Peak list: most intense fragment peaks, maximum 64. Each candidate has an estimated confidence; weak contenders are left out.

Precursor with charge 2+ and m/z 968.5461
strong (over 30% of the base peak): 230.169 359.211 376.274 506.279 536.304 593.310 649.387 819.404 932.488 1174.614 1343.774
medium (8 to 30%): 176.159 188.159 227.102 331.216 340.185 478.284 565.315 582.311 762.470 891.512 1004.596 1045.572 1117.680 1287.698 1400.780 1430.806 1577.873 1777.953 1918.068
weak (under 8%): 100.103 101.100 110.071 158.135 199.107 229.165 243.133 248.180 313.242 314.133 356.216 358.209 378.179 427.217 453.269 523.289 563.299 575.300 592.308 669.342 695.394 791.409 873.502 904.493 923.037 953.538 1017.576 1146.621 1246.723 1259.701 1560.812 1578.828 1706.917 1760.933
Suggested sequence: [TMT6plex]-EFSPELLEILC[Carbamidomethyl]K[TMT6plex], 99%
Mods: a TMT 6/10/11-plex tag on the N-terminus, carbamidomethylation on C11 and a TMT 6/10/11-plex tag on K12
Chemical formula: C83[13C]8H148N16[15N]2O25S
Theoretical neutral mass: 1935.0793 Da
Precursor mass error: -0.8 ppm
Species: Nematostella vectensis
Matched peaks: int(PE-CO) at 199.107, int(PE) at 227.102, intact tag at 230.169, int(EL) at 243.133, int(SPE) at 314.133, a1 at 331.216, int(PEL) at 340.185, int(ELL) at 356.216, b1 at 359.211, y1 at 376.274, int(SPEL) at 427.217, int(PELL) at 453.269, a2 at 478.284, b2 at 506.279, y2 at 536.304, a3 at 565.315, b3-H2O at 575.300, int(PELLE) at 582.311, b3 at 593.310, y3 at 649.387, int(PELLEI) at 695.394, y4 at 762.470, a5 at 791.409, b5 at 819.404, y5-H2O at 873.502, y5 at 891.512, a6 at 904.493, b6 at 932.488, y6 at 1004.596, a7 at 1017.576, b7 at 1045.572, y7 at 1117.680, a8 at 1146.621, b8 at 1174.614, y8 at 1246.723, a9 at 1259.701, b9 at 1287.698, y9 at 1343.774, b10 at 1400.780, y10 at 1430.806, b11 at 1560.812, y11 at 1577.873

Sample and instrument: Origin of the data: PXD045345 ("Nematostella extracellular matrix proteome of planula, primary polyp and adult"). Organism of origin: Nematostella vectensis. Sample conditions: material: decellularized mesoglea (extracellular matrix). Enzymatic digestion was performed using trypsin. MS instrument: Q Exactive.